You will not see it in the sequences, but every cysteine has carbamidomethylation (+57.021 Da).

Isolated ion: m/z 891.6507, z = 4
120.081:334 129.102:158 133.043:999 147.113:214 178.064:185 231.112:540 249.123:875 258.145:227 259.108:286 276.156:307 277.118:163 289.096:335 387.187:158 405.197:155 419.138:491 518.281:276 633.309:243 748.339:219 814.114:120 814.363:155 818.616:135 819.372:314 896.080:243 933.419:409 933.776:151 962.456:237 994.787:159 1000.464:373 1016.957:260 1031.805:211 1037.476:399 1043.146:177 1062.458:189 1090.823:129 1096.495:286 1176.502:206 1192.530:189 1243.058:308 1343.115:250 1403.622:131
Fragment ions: 120.081 = immonium F, 129.102 = y(1)-H2O, 133.043 = immonium C(cam), 147.113 = y(1), 249.123 = a(2), 258.145 = y(2)-H2O, 259.108 = b(2)-H2O, 276.156 = y(2), 277.118 = b(2), 289.096 = int. CQ, 387.187 = y(3)-H2O, 405.197 = y(3), 419.138 = b(3)-H2O, 518.281 = y(4), 633.309 = y(5), 748.339 = y(6), 819.372 = y(7), 933.419 = y(8), 962.456 = y(25) 3+, 1000.464 = y(26) 3+, 1016.957 = y(17) 2+, 1043.146 = y(27) 3+, 1062.458 = y(9), 1096.495 = y(28) 3+, 1176.502 = y(10), 1192.530 = y(20) 2+, 1243.058 = y(21) 2+, 1343.115 = y(23) 2+, 1403.622 = y(12)
Peptide call: EFCQNSITVTHVDKRDDDNLNENADDIEEK
Chance of being right: 0.99
Next best: none in contention
PTMs: only the fixed ones; Theoretical neutral mass: 3562.5754 Da; Mass error: -0.5 ppm; Matched intensity: 78%; Cleavages seen: 19 of 29; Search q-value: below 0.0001; Order not fixed by the main ion series: E1-F2, S6-I7, T8-V9, H11-D13, K14-D18, N19-L20

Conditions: Proteins were subjected to digestion with trypsin. The spectra come from Orbitrap Exploris 480, and fragmentation was by HCD.